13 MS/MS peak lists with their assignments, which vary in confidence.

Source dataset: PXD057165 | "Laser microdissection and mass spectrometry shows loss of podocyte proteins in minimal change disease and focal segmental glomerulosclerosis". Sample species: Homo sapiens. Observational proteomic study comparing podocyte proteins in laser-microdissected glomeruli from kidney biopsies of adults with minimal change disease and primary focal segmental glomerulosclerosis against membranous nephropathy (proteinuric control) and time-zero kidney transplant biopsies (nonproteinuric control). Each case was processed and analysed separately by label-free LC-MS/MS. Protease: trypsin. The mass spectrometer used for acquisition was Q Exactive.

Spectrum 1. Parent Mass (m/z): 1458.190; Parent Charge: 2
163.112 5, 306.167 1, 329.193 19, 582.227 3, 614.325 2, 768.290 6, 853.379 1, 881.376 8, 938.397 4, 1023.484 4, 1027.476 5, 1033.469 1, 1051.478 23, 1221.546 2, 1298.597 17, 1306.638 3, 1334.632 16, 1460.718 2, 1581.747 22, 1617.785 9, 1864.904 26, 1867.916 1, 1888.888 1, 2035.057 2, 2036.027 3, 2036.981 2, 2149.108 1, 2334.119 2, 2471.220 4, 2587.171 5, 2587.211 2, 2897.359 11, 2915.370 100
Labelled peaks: precursor at 2915.37, y19 at 1864.90, b11 at 1051.48, y16 at 1581.75, y3 at 329.19, y13 at 1298.60, b14 at 1334.63, b17 at 1617.79, b9 at 881.38, b8 at 768.29, y10 at 1027.48, b27 at 2587.17, a11 at 1023.48, y25 at 2471.22, b10 at 938.40, a14 at 1306.64, b6 at 582.23, y6 at 614.33, b13 at 1221.55, b11-H2O at 1033.47, b20 at 1888.89, a9 at 853.38
Peptide candidates:
1. GNSGEHGEIGLP(ox)GLP(ox)GLP(ox)GTP(ox)GNEGLDGPR	low, 40%

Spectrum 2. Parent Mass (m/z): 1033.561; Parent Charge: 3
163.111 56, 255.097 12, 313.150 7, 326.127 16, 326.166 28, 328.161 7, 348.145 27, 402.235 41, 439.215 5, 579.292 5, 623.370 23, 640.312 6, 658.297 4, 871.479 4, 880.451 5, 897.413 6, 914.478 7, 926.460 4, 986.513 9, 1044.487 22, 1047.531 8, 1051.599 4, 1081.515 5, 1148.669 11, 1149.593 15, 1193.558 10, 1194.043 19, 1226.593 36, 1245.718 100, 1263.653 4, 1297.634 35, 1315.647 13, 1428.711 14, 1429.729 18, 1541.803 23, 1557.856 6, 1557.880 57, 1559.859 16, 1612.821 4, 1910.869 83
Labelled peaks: y13 at 1245.72, b12-H2O at 1226.59, b13-H2O at 1297.63, y13²⁺ at 623.37, b15 at 1541.80, b10 at 1044.49, b14 at 1428.71, b13 at 1315.65, y12 at 1148.67, internal-PSQ at 313.15, y16 at 1557.86, b9 at 897.41, b11²⁺ at 579.29, b6 at 658.30, y11 at 1051.60
Peptide candidates:
1. FGHSQTPAAFLSALLPSQPPPAAVN(deam)ALGLPK	medium, 70%

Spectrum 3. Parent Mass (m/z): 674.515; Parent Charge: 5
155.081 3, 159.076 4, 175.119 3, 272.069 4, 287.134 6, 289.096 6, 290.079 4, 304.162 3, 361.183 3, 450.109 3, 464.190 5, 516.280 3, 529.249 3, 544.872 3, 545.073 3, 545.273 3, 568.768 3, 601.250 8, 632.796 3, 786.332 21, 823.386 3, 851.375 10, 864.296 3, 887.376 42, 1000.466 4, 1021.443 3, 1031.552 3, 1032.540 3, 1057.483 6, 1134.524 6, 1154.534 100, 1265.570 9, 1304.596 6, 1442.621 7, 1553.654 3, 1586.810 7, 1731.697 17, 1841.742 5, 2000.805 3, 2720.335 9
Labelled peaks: none
Peptide candidates: unknown

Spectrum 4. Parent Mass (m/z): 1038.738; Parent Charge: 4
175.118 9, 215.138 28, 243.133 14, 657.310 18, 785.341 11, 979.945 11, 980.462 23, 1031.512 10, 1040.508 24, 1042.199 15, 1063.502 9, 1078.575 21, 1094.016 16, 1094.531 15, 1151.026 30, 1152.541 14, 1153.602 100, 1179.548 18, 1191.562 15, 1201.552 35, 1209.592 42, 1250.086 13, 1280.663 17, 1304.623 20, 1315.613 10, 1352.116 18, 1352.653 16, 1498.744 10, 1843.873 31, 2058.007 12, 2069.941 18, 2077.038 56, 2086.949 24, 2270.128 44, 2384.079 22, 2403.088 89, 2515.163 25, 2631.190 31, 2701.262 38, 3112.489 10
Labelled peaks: y10 at 1153.60, b11 at 1209.59, y24 at 2701.26, y21²⁺ at 1201.55, y16 at 1843.87, y20²⁺ at 1151.03, a2 at 215.14, y22 at 2515.16, y18 at 2086.95, b9 at 980.46, y21-H2O at 2384.08, b12-H2O at 1304.62, y18-NH3 at 2069.94, b11-H2O at 1191.56, b2 at 243.13, y17²⁺ at 979.95, y23²⁺ at 1315.61, y1 at 175.12, b10-H2O at 1063.50
Peptide candidates:
1. EIGEATEHLTQLEADLTDVQDENFNAN(deam)HALSGLERDR	low, 40%
2. EIGEATEHLTQLEADLTDVQDEN(deam)FNANHALSGLERDR	very low, 20%
3. EIGEATEHLTQLEADLTDVQDENFN(deam)ANHALSGLERDR	very low, 20%

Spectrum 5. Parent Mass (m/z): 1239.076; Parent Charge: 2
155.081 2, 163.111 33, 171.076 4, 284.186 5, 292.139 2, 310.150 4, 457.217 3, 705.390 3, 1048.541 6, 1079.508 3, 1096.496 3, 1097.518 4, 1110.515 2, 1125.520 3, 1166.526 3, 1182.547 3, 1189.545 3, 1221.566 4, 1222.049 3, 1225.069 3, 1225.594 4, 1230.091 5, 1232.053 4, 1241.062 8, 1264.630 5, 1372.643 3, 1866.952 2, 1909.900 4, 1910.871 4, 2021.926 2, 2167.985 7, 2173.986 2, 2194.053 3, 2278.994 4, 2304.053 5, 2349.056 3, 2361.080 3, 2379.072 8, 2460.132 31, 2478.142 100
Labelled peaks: precursor-H2O²⁺ at 1230.09, y19²⁺ at 1096.50, y17 at 2021.93, b11 at 1110.52, b20 at 2173.99
Peptide candidates:
1. MGPLGLDHMASSIE(me)RM(ox)GQTMER	very low, 10%
2. MGPLGLDHMASSIE(me)RMGQTM(ox)ER	very low, 10%
3. MGPLGLDHMASSIER(me)M(ox)GQTMER	very low, 5%

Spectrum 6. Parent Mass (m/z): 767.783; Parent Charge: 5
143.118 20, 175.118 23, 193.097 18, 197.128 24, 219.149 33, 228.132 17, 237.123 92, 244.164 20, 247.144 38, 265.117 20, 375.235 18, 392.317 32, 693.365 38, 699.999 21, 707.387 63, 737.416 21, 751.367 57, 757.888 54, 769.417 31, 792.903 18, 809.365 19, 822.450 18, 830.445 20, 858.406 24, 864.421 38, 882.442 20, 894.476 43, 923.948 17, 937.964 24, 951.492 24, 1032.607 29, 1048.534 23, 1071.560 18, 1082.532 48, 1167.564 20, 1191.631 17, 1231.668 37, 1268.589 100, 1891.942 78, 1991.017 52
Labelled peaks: b17 at 1891.94, b18 at 1991.02, b12²⁺ at 693.37, b10 at 1231.67, y8-CH4SO at 951.49, b17-NH3²⁺ at 937.96, y1 at 175.12, b15²⁺ at 882.44, y13²⁺ at 809.37, y3 at 375.24, internal-AGV at 228.13
Peptide candidates:
1. LSRDELVK(me)FEPGQSYAGVVQYSHSQM(ox)QEHVSLR	very low, 20%
2. LSRDELVKFE(me)PGQSYAGVVQYSHSQM(ox)QEHVSLR	very low, 5%
3. LSRDE(me)LVKFEPGQSYAGVVQYSHSQM(ox)QEHVSLR	very low, 5%
4. LSRD(me)ELVKFEPGQSYAGVVQYSHSQM(ox)QEHVSLR	very low, 5%

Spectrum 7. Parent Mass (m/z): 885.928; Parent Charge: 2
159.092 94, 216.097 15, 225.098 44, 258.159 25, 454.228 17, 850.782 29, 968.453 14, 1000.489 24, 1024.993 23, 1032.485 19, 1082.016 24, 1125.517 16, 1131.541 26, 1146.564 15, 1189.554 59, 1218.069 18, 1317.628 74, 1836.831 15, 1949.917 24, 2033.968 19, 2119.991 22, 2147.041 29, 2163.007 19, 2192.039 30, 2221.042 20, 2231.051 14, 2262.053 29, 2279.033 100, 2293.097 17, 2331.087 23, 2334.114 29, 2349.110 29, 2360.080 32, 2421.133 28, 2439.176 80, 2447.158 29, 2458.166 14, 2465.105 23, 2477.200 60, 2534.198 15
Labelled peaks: none
Peptide candidates: unassigned

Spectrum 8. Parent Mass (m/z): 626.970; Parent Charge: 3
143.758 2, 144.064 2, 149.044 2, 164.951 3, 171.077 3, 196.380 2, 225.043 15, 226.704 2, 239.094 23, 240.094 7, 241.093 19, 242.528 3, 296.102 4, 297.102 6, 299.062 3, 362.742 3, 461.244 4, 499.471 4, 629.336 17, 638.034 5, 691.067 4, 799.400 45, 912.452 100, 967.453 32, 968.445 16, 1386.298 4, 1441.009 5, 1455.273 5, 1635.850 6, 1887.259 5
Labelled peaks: y10 at 912.45, y9 at 799.40, b11 at 967.45, y7 at 629.34, y5 at 461.24, internal-GP(ox) at 171.08
Peptide candidates:
1. KGP(ox)P(ox)GPP(ox)GSSGP(ox)P(ox)GPAGATGR	very low, 20%
2. KGPP(ox)GP(ox)P(ox)GSSGP(ox)P(ox)GPAGATGR	very low, 20%

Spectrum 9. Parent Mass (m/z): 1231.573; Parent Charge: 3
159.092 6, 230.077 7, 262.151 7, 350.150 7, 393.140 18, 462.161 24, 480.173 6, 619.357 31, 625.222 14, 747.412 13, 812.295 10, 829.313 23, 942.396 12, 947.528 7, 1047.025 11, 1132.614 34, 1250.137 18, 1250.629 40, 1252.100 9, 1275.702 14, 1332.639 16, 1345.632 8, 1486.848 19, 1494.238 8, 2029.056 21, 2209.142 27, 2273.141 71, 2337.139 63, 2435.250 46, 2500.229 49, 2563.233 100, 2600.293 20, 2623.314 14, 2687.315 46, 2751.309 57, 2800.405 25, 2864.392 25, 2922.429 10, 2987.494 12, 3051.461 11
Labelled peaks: y22 at 2563.23, y20-CH4SO at 2273.14, y20 at 2337.14, y24 at 2751.31, y24-CH4SO at 2687.32, y10 at 1132.61, y5 at 619.36, y25-CH4SO at 2800.41, y25 at 2864.39, b4-H2O at 462.16, b6 at 829.31, y18-CH4SO at 2029.06, y23-CH4SO at 2600.29, y13 at 1486.85, b3 at 393.14, y23²⁺ at 1332.64, b5-H2O at 625.22, y6 at 747.41, b7 at 942.40, y18²⁺ at 1047.03, b6-NH3 at 812.30, b2 at 230.08, y2 at 262.15, internal-YW at 350.15, y8 at 947.53, b4 at 480.17, imm(W) at 159.09
Peptide candidates:
1. NDYSYWLSTPEPM(ox)PM(ox)SM(ox)QP(ox)LKGQSIQPFISR	very low, 20%
2. NDYSYWLSTPEP(ox)MPM(ox)SM(ox)QP(ox)LKGQSIQPFISR	very low, 15%
3. NDYSYWLSTPEPM(ox)P(ox)MSM(ox)QP(ox)LKGQSIQPFISR	very low, 10%
4. NDYSYWLSTPEP(ox)MP(ox)MSM(ox)QP(ox)LKGQSIQPFISR	very low, 10%

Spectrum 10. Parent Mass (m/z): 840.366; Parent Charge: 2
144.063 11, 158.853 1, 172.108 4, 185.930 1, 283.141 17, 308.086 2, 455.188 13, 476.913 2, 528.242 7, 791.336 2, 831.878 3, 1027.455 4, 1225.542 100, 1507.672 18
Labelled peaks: y12 at 1225.54, y15 at 1507.67, internal-PGQ at 283.14, b5 at 455.19, y10²⁺ at 528.24
Peptide candidates:
1. GDPGQP(ox)GP(ox)P(ox)GEQGP(ox)P(ox)GR	low, 40%

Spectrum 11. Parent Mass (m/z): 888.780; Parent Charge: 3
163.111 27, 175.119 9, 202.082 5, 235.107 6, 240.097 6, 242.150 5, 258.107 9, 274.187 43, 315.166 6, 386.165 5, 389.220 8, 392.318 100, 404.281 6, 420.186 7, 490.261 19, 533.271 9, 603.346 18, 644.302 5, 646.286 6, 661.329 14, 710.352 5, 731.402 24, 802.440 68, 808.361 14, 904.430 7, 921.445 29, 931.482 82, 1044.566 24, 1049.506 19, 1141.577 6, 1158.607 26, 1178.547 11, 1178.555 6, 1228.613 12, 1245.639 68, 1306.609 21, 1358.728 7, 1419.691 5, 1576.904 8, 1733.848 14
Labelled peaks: y8 at 802.44, y19²⁺ at 921.45, y1 at 175.12, b10²⁺ at 533.27, b14²⁺ at 710.35, b14 at 1419.69
Peptide candidates:
1. SRPPPTGKMP(ox)GAPETAPGDGAGASRQR via the M+2 peak	very low, 25%

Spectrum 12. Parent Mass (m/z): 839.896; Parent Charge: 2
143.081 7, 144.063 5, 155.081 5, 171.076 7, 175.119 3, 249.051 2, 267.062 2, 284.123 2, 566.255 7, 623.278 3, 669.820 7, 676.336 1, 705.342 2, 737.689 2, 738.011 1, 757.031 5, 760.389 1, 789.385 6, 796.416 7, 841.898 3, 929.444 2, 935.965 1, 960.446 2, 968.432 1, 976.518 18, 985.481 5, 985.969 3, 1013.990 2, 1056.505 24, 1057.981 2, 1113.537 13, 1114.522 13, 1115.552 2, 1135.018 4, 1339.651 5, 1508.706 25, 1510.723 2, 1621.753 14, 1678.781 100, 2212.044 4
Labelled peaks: precursor at 1678.78, y15 at 1508.71, y10 at 1056.51, y16 at 1621.75, y11 at 1113.54, a2 at 143.08, y13²⁺ at 669.82, b2 at 171.08, b6 at 566.26, y7 at 789.39, y1 at 175.12, b7 at 623.28, b3 at 284.12, y6 at 676.34
Peptide candidates:
1. GP(ox)P(ox)GPQGPP(ox)GP(ox)P(ox)GPSFR	low, 60%

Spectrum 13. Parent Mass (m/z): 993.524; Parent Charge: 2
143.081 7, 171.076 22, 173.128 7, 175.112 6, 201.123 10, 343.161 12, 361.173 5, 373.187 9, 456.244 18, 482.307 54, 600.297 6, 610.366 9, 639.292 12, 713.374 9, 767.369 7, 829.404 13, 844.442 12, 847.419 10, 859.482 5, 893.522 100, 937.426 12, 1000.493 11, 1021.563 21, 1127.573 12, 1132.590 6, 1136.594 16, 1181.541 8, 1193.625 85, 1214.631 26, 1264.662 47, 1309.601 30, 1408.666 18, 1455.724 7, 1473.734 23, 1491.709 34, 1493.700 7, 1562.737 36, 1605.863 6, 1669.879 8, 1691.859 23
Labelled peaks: none
Peptide candidates: not identified